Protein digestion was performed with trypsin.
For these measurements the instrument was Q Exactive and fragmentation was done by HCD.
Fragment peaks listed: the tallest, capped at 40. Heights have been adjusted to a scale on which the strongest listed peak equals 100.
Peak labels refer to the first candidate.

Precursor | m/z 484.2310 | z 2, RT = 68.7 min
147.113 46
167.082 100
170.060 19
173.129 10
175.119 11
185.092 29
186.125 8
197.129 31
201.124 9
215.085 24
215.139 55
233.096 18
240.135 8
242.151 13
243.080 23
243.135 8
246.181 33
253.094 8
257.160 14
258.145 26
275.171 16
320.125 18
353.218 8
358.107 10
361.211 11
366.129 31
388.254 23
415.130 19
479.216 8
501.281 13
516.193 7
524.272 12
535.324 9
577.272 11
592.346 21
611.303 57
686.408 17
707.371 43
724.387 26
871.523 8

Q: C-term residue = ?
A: Lysine (K)

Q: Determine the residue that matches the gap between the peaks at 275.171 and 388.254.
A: With a residue mass of 113.084, leucine or isoleucine (L/I) matches the gap of 113.083.

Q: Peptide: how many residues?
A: 8 residues long.

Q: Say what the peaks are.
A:
147.113: y_1
275.171: y_2
388.254: y_3
535.324: y_4
592.346: y_5
707.371: y_6
257.160: y_2-18
258.145: y_2-17
243.080: b_2-18
358.107: b_3-18
415.130: b_4-18
233.096: a_2
320.125: DGF internal

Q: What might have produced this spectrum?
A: EMDGFLQK
Probability: 0.99
Apparently also in the isolation window: EIISYDVK/2 at m/z 483.76, with b_2 243.135, y_2 246.181, y_3 361.211, y_4 524.272, y_5 611.303, y_6 724.387